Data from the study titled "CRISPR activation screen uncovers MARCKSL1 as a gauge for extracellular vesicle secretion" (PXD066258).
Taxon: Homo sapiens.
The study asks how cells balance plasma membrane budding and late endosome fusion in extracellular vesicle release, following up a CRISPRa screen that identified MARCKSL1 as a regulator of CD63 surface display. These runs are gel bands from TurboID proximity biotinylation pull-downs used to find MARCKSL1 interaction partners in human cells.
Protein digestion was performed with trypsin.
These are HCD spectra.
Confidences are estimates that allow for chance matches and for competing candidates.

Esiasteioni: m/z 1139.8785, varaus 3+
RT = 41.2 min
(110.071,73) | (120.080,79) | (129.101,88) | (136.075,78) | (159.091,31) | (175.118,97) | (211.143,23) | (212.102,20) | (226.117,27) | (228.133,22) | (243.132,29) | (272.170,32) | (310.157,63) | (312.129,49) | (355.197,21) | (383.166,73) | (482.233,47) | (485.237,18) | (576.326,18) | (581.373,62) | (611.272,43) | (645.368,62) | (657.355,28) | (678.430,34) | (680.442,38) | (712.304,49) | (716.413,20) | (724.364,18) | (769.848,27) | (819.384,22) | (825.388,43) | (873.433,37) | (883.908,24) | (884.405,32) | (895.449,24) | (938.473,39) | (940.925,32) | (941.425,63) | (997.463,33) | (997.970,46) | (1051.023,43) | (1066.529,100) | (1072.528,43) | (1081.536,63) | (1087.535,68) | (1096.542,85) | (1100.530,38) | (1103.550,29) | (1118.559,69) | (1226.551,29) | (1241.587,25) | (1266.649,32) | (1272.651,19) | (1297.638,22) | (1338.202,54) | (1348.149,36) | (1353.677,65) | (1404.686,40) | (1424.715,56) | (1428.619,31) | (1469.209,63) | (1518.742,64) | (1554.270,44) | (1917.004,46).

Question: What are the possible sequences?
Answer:
- SSHAVELAC[Carbamidomethyl]RDPSQVENLASSLQLITEC[Carbamidomethyl]FR (prob. 99%)

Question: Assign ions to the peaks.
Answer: Imm-H = 110.07, Imm-F = 120.08, y1 = 175.12, int(QV) = 228.13, int(EL) = 243.13, b3 = 312.13, b4 = 383.17, b5 = 482.23, b6 = 611.27, y5 = 712.30, b7 = 724.36, b14(2+) = 769.85, b15(2+) = 819.38, y6 = 825.39, b16(2+) = 883.91, b16(2+)+i = 884.41, y7 = 938.47, b17(2+) = 940.93, b17(2+)+i = 941.43, b18(2+) = 997.46, b18(2+)+i = 997.97, y8 = 1066.53, y19-18(2+) = 1087.54, y19(2+) = 1096.54, b11 = 1226.55, y10 = 1266.65, y11 = 1353.68, y12 = 1424.72

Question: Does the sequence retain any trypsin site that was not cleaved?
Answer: Missed sites: 1, after R10.